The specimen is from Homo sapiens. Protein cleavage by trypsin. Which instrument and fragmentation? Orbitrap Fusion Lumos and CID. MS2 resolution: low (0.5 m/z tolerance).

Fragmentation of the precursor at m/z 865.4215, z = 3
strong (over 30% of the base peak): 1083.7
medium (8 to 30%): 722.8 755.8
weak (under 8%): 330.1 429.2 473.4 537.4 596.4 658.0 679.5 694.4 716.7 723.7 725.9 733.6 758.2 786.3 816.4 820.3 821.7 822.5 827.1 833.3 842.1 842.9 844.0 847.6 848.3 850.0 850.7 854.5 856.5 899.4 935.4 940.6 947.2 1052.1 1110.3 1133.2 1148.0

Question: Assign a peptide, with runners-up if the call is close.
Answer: [Acetyl]-SAEVPEAASAEEQK[TMT6plex]EM[Oxidation]EDK[TMT6plex]
Probability correct: 0.99
Next best: -

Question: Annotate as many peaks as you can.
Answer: 330.1: b3, 429.2: b4, 722.8: y15^3+, 755.8: y16^3+ or y8^2+, 820.3: y9^2+, 850.0: b14^2+, 899.4: y11^2+, 1083.7: y15^2+, 1133.2: y16^2+